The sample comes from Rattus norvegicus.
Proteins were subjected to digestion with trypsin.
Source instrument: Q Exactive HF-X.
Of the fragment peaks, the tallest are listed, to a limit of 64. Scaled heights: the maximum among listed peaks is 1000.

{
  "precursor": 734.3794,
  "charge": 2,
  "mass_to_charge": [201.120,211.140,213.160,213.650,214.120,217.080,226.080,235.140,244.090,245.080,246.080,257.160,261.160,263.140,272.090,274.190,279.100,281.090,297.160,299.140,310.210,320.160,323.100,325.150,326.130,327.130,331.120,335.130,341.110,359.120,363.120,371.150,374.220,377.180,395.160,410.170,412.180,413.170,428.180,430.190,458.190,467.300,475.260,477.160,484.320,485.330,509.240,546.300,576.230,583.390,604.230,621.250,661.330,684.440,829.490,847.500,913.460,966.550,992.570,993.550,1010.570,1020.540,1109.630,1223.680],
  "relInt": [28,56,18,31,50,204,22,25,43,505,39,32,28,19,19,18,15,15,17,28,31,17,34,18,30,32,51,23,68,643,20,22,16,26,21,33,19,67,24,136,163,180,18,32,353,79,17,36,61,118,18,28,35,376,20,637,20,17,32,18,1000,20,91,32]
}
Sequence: DENVYYTVPLVR (prob. 0.99)
Bond coverage: 8 of 11; Taxon: Rattus norvegicus; Peptide ends: one end was not made by the enzyme
Fragment matches: internal-LV = 213.160; internal-NV = 214.120; a2 = 217.080; b2 = 245.080; y2-NH3 = 257.160; internal-VY = 263.140; y2 = 274.190; internal-VPL = 310.210; a3 = 331.120; b3-H2O = 341.110; b3 = 359.120; internal-NVY = 377.180; internal-YYT-H2O = 410.170; internal-YYT = 428.180; a4 = 430.190; b4 = 458.190; y4-NH3 = 467.300; y4 = 484.320; y5 = 583.390; b5-NH3 = 604.230; b5 = 621.250; y6 = 684.440; y7-H2O = 829.490; y7 = 847.500; y8-H2O = 992.570; y8-NH3 = 993.550; y8 = 1010.570; y9 = 1109.630; y10 = 1223.680